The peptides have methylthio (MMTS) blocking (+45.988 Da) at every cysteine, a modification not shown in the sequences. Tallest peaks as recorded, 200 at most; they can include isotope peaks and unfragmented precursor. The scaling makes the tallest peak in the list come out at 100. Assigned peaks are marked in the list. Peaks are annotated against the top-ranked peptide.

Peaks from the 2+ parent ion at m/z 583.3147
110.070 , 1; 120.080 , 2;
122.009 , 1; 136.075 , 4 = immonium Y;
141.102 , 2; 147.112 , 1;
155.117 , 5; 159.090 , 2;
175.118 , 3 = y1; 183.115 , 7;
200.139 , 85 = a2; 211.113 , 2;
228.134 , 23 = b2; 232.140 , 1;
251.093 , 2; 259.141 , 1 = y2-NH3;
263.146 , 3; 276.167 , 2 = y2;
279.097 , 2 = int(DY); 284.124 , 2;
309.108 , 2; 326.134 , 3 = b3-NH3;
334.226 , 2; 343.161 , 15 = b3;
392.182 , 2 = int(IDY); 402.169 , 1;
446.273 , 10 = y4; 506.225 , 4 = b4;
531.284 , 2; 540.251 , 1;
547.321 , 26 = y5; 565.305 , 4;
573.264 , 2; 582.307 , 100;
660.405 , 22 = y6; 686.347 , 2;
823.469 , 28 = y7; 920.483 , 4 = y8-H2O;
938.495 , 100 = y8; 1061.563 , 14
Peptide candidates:
1) NIDYLTGLTR, firm, 99%
PTMs: none; Theoretical neutral mass: 1164.6139 Da; Explained intensity: 67%; Observed mass: 1164.615 Da; Residues whose order the peaks leave open: N1-I2, G7-L8

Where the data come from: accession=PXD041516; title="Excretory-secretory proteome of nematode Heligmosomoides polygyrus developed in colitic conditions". The sample was obtained from Heligmosomoides polygyrus bakeri. Recorded for this sample: material: excretory-secretory products; time: L4 stage (6 days post infection). Proteins were cut into peptides with trypsin. Note that the instrument was LTQ Orbitrap Elite.